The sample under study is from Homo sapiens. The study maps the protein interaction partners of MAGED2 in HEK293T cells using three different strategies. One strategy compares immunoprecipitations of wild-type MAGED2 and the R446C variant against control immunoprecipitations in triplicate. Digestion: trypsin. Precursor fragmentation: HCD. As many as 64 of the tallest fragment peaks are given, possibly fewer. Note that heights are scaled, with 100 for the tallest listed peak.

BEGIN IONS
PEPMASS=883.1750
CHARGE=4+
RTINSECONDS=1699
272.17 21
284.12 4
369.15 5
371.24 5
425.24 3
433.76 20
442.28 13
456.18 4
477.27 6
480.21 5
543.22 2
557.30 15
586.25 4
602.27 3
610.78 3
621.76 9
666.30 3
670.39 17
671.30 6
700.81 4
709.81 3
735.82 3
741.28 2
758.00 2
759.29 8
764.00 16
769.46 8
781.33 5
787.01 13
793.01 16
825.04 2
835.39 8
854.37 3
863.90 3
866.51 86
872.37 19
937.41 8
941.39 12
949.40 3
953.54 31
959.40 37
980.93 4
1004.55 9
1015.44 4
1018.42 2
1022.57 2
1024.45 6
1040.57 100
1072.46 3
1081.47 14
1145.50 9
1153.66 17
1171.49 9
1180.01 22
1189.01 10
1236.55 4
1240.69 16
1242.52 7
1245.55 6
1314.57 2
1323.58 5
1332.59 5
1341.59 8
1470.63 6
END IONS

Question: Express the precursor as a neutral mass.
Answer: The calculation (m/z − 1.00728) × 4 returns 3528.671 Da.

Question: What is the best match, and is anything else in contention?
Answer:
1. SSGHSSSELSPDAVEKAGM(+15.99)SSNQSISSPVLDAVPR (0.99)

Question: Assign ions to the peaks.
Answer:
272.17 → y2
284.12 → int(PDA)
369.15 → b4
371.24 → y3
425.24 → int(PVLD)
433.76 → y8++
442.28 → y4
456.18 → b5
477.27 → y9++
480.21 → b10++
543.22 → b6
557.30 → y5
586.25 → b12++
621.76 → b13++
670.39 → y6
671.30 → b14++
735.82 → b15++
741.28 → b8-H2O
759.29 → b8
764.00 → b23+++
769.46 → y7
793.01 → b24+++
835.39 → b17++
854.37 → b9-H2O
863.90 → b18++
866.51 → y8
872.37 → b9
937.41 → b19++
941.39 → b10-H2O
953.54 → y9
959.40 → b10
980.93 → b20++
1015.44 → b21-H2O++
1022.57 → y10-H2O
1024.45 → b21++
1040.57 → y10
1072.46 → b22-H2O++
1081.47 → b22++
1145.50 → b23++
1153.66 → y11
1171.49 → b12
1180.01 → b24-H2O++
1189.01 → b24++
1236.55 → b25-H2O++
1240.69 → y12
1242.52 → b13
1245.55 → b25++
1323.58 → b14-H2O
1332.59 → b27++
1341.59 → b14
1470.63 → b15